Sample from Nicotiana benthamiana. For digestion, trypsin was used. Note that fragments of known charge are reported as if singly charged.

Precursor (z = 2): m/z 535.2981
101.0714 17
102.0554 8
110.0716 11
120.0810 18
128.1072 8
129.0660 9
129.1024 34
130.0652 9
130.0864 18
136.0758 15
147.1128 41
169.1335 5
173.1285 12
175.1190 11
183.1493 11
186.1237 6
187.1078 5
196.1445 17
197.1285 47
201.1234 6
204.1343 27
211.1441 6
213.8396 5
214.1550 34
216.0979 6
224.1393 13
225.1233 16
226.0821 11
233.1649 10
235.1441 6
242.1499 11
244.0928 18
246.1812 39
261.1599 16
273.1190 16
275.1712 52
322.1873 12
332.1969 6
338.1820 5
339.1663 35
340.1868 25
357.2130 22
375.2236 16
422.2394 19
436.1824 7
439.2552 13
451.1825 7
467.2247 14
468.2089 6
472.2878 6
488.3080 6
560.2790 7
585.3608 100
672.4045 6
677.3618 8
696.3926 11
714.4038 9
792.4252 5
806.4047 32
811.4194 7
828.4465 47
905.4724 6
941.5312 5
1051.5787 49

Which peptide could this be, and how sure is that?
QLNEPIEVK (0.99)

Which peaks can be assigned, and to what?
147.1128 -> y1, 246.1812 -> y2, 375.2236 -> y3, 488.3080 -> y4, 585.3608 -> y5, 714.4038 -> y6, 828.4465 -> y7, 941.5312 -> y8, 242.1499 -> b2, 129.1024 -> y1-H2O, 130.0864 -> y1-NH3, 357.2130 -> y3-H2O, 696.3926 -> y6-H2O, 811.4194 -> y7-NH3, 224.1393 -> b2-H2O, 225.1233 -> b2-NH3, 338.1820 -> b3-H2O, 339.1663 -> b3-NH3, 467.2247 -> b4-H2O, 468.2089 -> b4-NH3, 677.3618 -> b6-H2O, 806.4047 -> b7-H2O, 905.4724 -> b8-H2O, 101.0714 -> a1, 214.1550 -> a2, 183.1493 -> PI-CO internal, 211.1441 -> PI internal, 216.0979 -> NE-CO internal, 226.0821 -> NE-H2O internal, 244.0928 -> NE internal, 340.1868 -> EPI internal, 439.2552 -> PIEV internal, 102.0554 -> immonium E

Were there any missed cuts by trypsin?
Zero missed sites.

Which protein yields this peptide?
Uncharacterized protein LOC104248985 (LOC104248985, A0A1U7YHS0, Nicotiana sylvestris), residues 301 to 309.